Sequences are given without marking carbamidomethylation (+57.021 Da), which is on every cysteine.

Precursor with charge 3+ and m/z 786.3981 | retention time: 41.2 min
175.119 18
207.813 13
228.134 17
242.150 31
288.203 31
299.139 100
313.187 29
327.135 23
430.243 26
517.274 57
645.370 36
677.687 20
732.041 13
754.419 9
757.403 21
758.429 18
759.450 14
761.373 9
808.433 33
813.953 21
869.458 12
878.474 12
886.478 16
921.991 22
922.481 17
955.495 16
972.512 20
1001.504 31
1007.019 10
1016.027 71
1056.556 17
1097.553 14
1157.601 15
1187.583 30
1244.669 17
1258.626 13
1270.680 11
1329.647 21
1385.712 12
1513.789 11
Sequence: YYSTSEIKDLTTFYKSPTGR (prob. 99%)
Modified residues: none
Calculated mass: 2356.1587 Da
Share of listed intensity explained: 66%
Cleavages seen: 17 of 19
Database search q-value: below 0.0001
Measured neutral mass: 2356.172 Da
Explained peaks:
- 175.119: y1
- 299.139: a2
- 327.135: b2
- 430.243: y4
- 517.274: y5
- 645.370: y6
- 677.687: y18^3
- 732.041: y19^3
- 757.403: y13^2
- 808.433: y7
- 813.953: y14^2
- 869.458: y15-H2O^2
- 878.474: y15^2
- 921.991: y16^2
- 955.495: y8
- 972.512: y17^2
- 1007.019: y18-H2O^2
- 1016.027: y18^2
- 1056.556: y9
- 1097.553: y19^2
- 1157.601: y10
- 1270.680: y11
- 1385.712: y12
- 1513.789: y13
Looks chimeric with: LQAAWDQGNLADIR (2+), giving b2 242.150, y2 288.203, b3 313.187, y8 886.478, y9 1001.504, y10 1187.583, y11 1258.626

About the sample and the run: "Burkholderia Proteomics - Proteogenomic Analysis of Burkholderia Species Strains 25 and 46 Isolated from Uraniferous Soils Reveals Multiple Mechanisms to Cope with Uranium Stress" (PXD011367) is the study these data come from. organism=Burkholderia sp. H5.7(2011). Two Burkholderia strains isolated from uranium-contaminated soil were grown in microcosms with or without uranyl nitrate to study how they cope with uranium stress. Cell proteomes from treated and untreated cultures at day 1, the time of maximum uranium depletion, were compared by label-free shotgun proteomics alongside genome sequencing. Recorded for this sample: strain: SRS-46; genome: SAMN08567954; material: cells; treatment: uranyl nitrate; dose: 1000 µM uranium; time: 1 day; medium: 4 M medium with 0.04% yeast extract. The digesting enzyme was trypsin. Spectrometer: Q Exactive.